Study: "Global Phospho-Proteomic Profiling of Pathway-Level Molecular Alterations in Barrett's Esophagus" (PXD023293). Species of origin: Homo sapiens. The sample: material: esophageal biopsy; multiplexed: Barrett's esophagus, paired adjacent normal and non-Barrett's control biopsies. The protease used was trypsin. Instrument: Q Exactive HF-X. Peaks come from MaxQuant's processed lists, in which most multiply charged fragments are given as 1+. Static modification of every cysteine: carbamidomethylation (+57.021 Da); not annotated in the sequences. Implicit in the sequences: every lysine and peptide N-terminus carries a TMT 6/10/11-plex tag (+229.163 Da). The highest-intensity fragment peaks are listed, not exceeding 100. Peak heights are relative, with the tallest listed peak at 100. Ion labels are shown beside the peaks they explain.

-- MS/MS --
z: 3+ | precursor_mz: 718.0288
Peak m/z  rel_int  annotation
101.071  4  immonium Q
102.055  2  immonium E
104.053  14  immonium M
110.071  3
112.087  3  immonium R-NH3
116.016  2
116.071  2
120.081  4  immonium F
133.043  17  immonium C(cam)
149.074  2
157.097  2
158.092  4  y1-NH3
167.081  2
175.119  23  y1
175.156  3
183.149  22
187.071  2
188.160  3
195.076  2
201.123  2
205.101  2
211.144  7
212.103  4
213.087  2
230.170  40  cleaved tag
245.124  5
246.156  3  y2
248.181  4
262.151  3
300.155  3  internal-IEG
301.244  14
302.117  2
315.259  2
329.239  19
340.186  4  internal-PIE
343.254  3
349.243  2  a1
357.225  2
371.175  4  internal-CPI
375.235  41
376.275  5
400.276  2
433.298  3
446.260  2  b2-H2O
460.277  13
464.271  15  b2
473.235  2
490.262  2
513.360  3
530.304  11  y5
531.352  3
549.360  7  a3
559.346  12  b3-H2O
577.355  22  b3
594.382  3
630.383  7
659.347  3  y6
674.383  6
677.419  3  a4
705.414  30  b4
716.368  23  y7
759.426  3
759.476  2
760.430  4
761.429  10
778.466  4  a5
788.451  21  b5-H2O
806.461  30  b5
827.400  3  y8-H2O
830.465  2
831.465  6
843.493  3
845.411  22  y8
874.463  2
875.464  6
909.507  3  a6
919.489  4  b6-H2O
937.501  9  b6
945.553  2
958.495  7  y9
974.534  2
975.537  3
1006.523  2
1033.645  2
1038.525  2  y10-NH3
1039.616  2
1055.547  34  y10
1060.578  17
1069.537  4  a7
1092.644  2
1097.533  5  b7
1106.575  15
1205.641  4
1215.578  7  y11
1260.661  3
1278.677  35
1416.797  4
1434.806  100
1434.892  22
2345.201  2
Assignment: FSIQTMCPIEGEGNIAR (confident)
Calculated monoisotopic mass: 2151.0656 Da
Mass error: -0.5 ppm
Protein: Aminoacyl tRNA synthase complex-interacting multifunctional protein 2 (AIMP2, Q13155)
Protein's organism: Homo sapiens
Precursor neutral mass: 2151.065 Da
Order not shown by the fragments: F1-S2, G13-I15